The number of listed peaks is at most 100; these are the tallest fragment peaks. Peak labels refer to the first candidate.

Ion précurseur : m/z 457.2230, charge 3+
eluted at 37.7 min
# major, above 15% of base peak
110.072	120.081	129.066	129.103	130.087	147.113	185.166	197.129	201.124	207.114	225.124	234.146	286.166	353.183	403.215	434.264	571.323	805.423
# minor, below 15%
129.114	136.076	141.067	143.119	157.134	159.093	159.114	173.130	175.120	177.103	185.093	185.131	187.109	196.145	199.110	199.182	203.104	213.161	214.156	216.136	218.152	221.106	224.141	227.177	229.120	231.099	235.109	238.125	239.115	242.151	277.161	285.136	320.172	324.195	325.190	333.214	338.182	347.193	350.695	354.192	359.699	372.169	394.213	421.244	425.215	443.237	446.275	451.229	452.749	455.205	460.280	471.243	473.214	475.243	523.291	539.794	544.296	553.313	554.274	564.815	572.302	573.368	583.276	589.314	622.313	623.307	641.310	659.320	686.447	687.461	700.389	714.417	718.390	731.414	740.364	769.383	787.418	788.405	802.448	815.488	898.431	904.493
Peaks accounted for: 175.120 (y1 +R); 338.182 (y2 +Y); 475.243 (y3 +H); 238.125 (y3^2); 622.313 (y4 +F); 769.383 (y5 +F); 898.431 (y6 +E); 242.151 (b2 +QI); 320.172 (y2-18); 224.141 (b2-18); 225.124 (b2-17); 325.190 (b3-18); 583.276 (b5-18); 214.156 (a2); 451.229 (precursor-18^3); 110.072 (Imm-H); 120.081 (Imm-F); 129.114 (Imm-R); 136.076 (Imm-Y)
ID: QITEEFFHYR (confident, 99%)
Mods: none
Formula: C64H88N16O18
Share of listed intensity explained: 21%
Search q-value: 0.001
Residues the ladder does not order: Q1-I2, T3-E4

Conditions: Protease: trypsin. Peptide fragmentation: HCD.